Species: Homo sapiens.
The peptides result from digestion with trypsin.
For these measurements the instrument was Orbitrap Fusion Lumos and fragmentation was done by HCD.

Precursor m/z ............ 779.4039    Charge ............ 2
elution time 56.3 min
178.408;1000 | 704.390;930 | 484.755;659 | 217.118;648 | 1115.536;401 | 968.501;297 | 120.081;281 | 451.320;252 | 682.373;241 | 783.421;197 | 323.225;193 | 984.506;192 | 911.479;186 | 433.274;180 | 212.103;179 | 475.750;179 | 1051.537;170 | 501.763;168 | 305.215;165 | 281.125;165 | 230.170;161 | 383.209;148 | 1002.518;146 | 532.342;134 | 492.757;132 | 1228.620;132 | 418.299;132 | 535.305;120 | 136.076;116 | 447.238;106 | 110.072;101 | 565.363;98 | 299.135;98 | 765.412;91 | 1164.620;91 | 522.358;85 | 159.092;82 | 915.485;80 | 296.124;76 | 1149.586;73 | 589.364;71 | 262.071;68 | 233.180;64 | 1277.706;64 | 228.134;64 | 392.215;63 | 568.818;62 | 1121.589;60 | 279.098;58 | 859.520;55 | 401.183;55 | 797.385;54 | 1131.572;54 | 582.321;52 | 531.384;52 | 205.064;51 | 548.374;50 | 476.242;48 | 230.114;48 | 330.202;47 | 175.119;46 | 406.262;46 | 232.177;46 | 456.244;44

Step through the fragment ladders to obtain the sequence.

With m/z 779.4039 and charge 2+, the precursor has a neutral mass of 1556.793 Da.

In the b series, reading runs from the N-terminus and begins at a proton (1.007):
b1 406.262: +405.255 = T with the terminal +304.21
b2 535.305: +129.043 = E
b3 682.373: +147.068 = F
b4 783.421: +101.048 = T
b5 911.479: +128.058 = Q
b6 968.501: +57.022 = G
b7 1115.536: +147.035 = M(+15.99)
b8 1228.620: +113.084 = L/I
Step from the final b ion to the whole peptide (MH+ - H2O): 311.17 = unidentified residues

That gives [+304.2071]-TEFTQGM[+15.9949]L[311.17 Da]; these steps do not settle the rest. L stands for leucine or isoleucine, which have the same mass.

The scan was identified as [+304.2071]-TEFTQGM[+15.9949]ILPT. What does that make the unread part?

The gap of 311.17 is LPT, calculated 311.185.
The peptide's calculated mass is 1556.808 Da.

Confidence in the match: highly likely
Explained peaks:
| m/z | ion |
|---|---|
| 217.118 | y2 |
| 1115.536 | b7 |
| 968.501 | b6 |
| 120.081 | immonium F |
| 682.373 | b3 |
| 783.421 | b4 |
| 911.479 | b5 |
| 1051.537 | b7-CH4SO |
| 305.215 | whole tag |
| 1228.620 | b8 |
| 535.305 | b2 |
| 765.412 | b4-H2O |
| 1164.620 | b8-CH4SO |
| 1277.706 | b9-CH4SO |
| 330.202 | y3 |
| 406.262 | b1 |